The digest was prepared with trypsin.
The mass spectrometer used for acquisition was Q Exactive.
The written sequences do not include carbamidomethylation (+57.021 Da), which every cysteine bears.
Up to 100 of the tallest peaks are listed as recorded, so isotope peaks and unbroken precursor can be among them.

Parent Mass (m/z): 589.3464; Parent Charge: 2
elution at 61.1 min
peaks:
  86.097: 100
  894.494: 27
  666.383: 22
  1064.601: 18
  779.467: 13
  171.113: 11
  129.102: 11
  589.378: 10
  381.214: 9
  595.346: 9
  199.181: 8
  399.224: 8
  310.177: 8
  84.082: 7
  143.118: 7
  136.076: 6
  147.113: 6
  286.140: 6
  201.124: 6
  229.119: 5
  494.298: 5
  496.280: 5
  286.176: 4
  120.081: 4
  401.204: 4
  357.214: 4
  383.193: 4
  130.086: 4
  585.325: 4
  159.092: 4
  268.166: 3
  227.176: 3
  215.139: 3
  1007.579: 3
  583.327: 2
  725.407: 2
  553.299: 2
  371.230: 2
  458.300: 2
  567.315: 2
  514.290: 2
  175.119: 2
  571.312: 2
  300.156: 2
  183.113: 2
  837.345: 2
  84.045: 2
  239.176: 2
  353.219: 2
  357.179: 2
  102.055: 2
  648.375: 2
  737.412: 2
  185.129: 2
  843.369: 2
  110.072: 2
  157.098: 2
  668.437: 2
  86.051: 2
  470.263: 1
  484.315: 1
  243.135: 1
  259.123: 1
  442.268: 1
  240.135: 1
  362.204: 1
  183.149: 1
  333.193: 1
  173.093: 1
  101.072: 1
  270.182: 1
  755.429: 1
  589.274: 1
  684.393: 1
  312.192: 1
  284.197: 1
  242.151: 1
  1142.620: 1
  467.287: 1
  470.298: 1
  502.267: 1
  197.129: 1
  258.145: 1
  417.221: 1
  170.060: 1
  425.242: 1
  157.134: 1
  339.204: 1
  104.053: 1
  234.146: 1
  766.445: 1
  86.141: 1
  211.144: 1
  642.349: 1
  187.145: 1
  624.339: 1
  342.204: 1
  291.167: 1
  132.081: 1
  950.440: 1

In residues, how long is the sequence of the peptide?
Number of residues: 11.

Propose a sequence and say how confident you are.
{"IGIDIATLAYK": "99%"}

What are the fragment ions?
147.113 [y1], 310.177 [y2], 381.214 [y3], 494.298 [y4], 595.346 [y5], 666.383 [y6], 779.467 [y7], 894.494 [y8], 1007.579 [y9], 1064.601 [y10], 171.113 [b2], 284.197 [b3], 399.224 [b4], 684.393 [b7], 129.102 [y1-H2O], 130.086 [y1-NH3], 648.375 [y6-H2O], 143.118 [a2], 371.230 [a4], 157.134 [int. IA-CO], 173.093 [int. AT], 185.129 [int. IA], 187.145 [int. TL-CO], 197.129 [int. TL-H2O], 201.124 [int. ID-CO], 215.139 [int. TL], 229.119 [int. ID], 268.166 [int. IAT-H2O], 286.140 [int. GID], 286.176 [int. IAT], 300.156 [int. DIA], 342.204 [int. IDI], 357.214 [int. ATLA], 401.204 [int. DIAT], 84.082 [K-NH3 immonium], 86.097 [L/I immonium], 136.076 [Y immonium]